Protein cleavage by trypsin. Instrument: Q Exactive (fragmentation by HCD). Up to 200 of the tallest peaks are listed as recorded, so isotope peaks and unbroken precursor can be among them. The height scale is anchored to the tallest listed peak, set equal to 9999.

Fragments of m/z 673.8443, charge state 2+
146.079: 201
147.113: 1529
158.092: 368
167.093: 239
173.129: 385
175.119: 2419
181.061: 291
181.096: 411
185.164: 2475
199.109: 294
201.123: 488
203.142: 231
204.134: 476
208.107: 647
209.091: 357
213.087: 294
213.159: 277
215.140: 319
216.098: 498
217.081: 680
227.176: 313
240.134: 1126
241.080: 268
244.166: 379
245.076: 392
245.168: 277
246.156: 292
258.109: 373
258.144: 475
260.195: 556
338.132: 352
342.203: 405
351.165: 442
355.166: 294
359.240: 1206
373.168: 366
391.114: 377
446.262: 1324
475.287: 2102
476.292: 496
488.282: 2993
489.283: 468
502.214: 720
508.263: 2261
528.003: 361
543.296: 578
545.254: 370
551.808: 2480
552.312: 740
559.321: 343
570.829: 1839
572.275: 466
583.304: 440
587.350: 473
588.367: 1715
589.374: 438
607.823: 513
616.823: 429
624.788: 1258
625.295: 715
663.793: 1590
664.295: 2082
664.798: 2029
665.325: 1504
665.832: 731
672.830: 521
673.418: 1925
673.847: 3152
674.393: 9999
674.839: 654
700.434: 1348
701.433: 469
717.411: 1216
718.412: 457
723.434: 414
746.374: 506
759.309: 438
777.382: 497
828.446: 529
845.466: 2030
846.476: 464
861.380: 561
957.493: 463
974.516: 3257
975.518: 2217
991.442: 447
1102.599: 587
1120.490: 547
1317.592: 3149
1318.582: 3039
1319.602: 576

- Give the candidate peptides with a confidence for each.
  DEKEQELNTLK
Posterior probability: 0.99
Other candidates: none found

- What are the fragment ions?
  147.113 y1+ | 217.081 a2+ | 245.076 b2+ | 260.195 y2+ | 355.166 b3-H2O+ | 373.168 b3+ | 475.287 y4+ | 476.292 y4+ M+1 | 502.214 b4+ | 543.296 y9-NH3++ | 551.808 y9++ | 552.312 y9++ M+1 | 588.367 y5+ | 589.374 y5+ M+1 | 607.823 y10-NH3++ | 665.325 prec-NH3++ | 665.832 prec-NH3++ M+1 | 717.411 y6+ | 718.412 y6+ M+1 | 759.309 b6+ | 828.446 y7-NH3+ | 845.466 y7+ | 846.476 y7+ M+1 | 957.493 y8-NH3+ | 974.516 y8+ | 975.518 y8+ M+1 | 1102.599 y9+

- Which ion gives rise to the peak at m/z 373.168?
  The peak at m/z 373.168 comes from b3+, that is, the first 3 residues (DEK), charge 1+.

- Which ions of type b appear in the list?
  b2, b3, b4 and b6.

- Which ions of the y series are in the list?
  y1, y2, y4, y5, y6, y7, y8 and y9.

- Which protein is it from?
  DNA topoisomerase 2-alpha (Top2a, P41516), residues 1146 to 1156.